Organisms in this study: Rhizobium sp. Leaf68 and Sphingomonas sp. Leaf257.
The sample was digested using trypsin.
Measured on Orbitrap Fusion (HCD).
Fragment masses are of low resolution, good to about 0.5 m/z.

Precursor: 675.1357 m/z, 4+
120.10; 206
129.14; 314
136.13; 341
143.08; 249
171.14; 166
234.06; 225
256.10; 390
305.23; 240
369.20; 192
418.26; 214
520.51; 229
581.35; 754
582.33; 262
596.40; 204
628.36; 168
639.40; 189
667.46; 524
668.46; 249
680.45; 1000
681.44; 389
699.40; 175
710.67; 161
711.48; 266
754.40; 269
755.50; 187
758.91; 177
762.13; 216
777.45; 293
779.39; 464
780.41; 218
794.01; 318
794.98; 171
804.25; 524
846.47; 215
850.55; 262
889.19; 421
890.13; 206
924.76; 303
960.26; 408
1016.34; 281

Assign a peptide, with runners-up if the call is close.
AALLGKIPAGDLGKGEDIGAAVVYLASK (0.99)

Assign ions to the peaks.
129.14 (y1-H2O+); 136.13 (Y immonium); 143.08 (b2+); 234.06 (y2+); 256.10 (b3+); 305.23 (y3+); 369.20 (b4+); 418.26 (y4+); 581.35 (y5+); 582.33 (y5+ isotope); 667.46 (b7+); 668.46 (b7+ isotope); 680.45 (y6+); 681.44 (y6+ isotope); 777.45 (y24+++); 779.39 (y7+); 780.41 (y7+ isotope); 804.25 (b17++); 850.55 (y8+); 889.19 (b19++); 924.76 (b20++); 960.26 (b21++); 1016.34 (y21++)

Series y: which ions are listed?
y2, y3, y4, y5, y6, y7, y8, y21 and y24.